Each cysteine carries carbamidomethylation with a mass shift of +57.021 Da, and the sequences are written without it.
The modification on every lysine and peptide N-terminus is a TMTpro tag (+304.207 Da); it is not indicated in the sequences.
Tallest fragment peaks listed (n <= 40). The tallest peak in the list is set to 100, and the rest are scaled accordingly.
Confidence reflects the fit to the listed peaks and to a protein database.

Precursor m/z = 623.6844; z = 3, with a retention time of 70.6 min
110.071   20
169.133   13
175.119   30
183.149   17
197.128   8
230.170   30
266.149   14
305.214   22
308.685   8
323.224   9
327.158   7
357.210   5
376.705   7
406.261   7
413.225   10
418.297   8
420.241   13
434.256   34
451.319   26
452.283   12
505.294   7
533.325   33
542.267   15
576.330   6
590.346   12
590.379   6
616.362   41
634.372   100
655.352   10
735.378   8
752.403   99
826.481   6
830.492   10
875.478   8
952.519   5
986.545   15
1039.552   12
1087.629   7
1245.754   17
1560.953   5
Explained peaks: 175.119 -> y1, 413.225 -> y3, 542.267 -> y4, 655.352 -> y5, 752.403 -> y6, 376.705 -> y6^2+, 952.519 -> y8, 1039.552 -> y9, 434.256 -> b1, 533.325 -> b2, 634.372 -> b3, 830.492 -> b5, 735.378 -> y6-17, 616.362 -> b3-18, 986.545 -> b7-18, 406.261 -> a1, 169.133 -> internal PV-28, 197.128 -> internal PV, 110.071 -> imm. H, 305.214 -> cleaved tag
Top candidate: EVTPVSSIPIETHR [0.99]
Modified residues: only the fixed ones | Calculated mass: 1868.0328 Da | Bond coverage: 10 of 13 | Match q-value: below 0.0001 | Residues whose order the peaks leave open: P4-V5, S7-I8, T12-H13

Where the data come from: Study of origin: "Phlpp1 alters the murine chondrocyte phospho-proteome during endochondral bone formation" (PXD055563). This one is from Mus musculus. Recorded for this sample: material: chondrocytes; extract: total protein (unenriched); fraction: 09. Digestion: trypsin. The spectra were recorded on Orbitrap Fusion Lumos.